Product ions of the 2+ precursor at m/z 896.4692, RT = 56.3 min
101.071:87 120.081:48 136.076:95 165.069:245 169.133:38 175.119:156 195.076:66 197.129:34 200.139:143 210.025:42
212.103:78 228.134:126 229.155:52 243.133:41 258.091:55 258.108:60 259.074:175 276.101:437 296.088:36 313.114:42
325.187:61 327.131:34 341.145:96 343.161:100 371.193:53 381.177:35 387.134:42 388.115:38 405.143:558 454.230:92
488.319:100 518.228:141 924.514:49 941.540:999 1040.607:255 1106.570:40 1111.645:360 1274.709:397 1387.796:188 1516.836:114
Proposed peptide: M[+15.9949]QELYAVPVQESLIR
Reliability: 0.99
Other possibilities: -
Modifications: oxidation on M1
Chemical formula: C79H130N20O25S
Theoretical neutral mass: 1790.9237 Da
Error: +0.1 ppm
Bond coverage: 8 of 14
Peptide ends: one end was not made by the enzyme
Order taken from the database: M1-Q2, P8-E11, S12-I14
Matched peaks: 175.12 -> y1, 488.32 -> y4, 941.54 -> y8, 1040.61 -> y9, 1111.65 -> y10, 1274.71 -> y11, 1387.80 -> y12, 1516.84 -> y13, 276.10 -> b2, 405.14 -> b3, 518.23 -> b4, 924.51 -> y8-NH3, 212.10 -> b2-CH4SO, 258.09 -> b2-H2O, 259.07 -> b2-NH3, 341.15 -> b3-CH4SO, 387.13 -> b3-H2O, 388.12 -> b3-NH3, 454.23 -> b4-CH4SO, 169.13 -> internal-VP-CO, 197.13 -> internal-VP, 200.14 -> internal-VQ-CO, 228.13 -> internal-VQ, 243.13 -> internal-EL, 258.11 -> internal-QE, 325.19 -> internal-PVQ, 371.19 -> internal-QEL, 101.07 -> Q immonium, 136.08 -> Y immonium

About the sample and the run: Sample: Synechococcus elongatus PCC 7942 = FACHB-805. The study examines how thylakoid membranes and photosynthetic complexes are formed in the cyanobacterium Synechococcus elongatus PCC 7942. Thylakoid biogenesis was modulated by light: cultures were grown 14 days under growth light or high light, then the high-light culture was moved to low light for 5 days. Thylakoid membrane proteomes were compared across these stages by label-free quantification. Sample details: strain: PCC 7942; material: isolated thylakoid membranes; genotype: wild type; medium: BG11; treatment: growth light (40 µmol photons m-2 s-1); time: 14 days. The sample was digested using trypsin. Data acquired on Q Exactive.